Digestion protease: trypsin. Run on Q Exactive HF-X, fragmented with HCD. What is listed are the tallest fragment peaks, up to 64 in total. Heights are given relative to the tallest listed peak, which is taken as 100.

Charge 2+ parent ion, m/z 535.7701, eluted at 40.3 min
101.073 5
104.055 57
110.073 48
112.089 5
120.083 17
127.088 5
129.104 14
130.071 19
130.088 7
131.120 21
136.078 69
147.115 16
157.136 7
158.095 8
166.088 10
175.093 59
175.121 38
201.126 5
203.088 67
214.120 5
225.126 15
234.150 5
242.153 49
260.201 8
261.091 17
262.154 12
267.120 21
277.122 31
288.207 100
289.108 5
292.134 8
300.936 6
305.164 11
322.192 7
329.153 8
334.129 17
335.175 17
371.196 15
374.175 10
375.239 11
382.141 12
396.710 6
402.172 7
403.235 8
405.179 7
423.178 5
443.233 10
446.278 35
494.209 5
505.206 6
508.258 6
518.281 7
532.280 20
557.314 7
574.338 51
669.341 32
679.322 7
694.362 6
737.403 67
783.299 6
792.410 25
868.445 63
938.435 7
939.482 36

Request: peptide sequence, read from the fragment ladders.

The 2+ precursor at m/z 535.7701 corresponds to a neutral mass of 1069.526 Da.

From the C-terminus, the y series, with water plus one proton (19.018) as its origin:
y1 175.121: +156.103 = R
y2 262.154: +87.033 = S
y3 375.239: +113.085 = L/I
y4 446.278: +71.039 = A
y5 574.338: +128.060 = Q
y6 737.403: +163.065 = Y
y7 868.445: +131.042 = M
y8 939.482: +71.037 = A
From the last y ion up to MH+: 131.05 = M

Stepping through the b ions from the N-terminus, beginning from a proton (1.007):
b2 203.088: +202.081 = a gap (could be A + M, or T + T, in either order)
b3 334.129: +131.041 = M

The spectrum matches MAMYQAISR, whose calculated mass is 1069.505 Da. These steps cannot tell L from I.

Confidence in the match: 0.99
Peak annotations: 101.07 immonium Q | 104.06 immonium M | 112.09 immonium R-NH3 | 136.08 immonium Y | 158.10 y1-NH3 | 175.09 a2 | 175.12 y1 | 201.13 internal-IS | 203.09 b2 | 262.15 y2 | 292.13 internal-YQ | 334.13 b3 | 375.24 y3 | 423.18 internal-MYQ | 446.28 y4 | 494.21 internal-AMYQ | 557.31 y5-NH3 | 574.34 y5 | 737.40 y6 | 868.45 y7 | 939.48 y8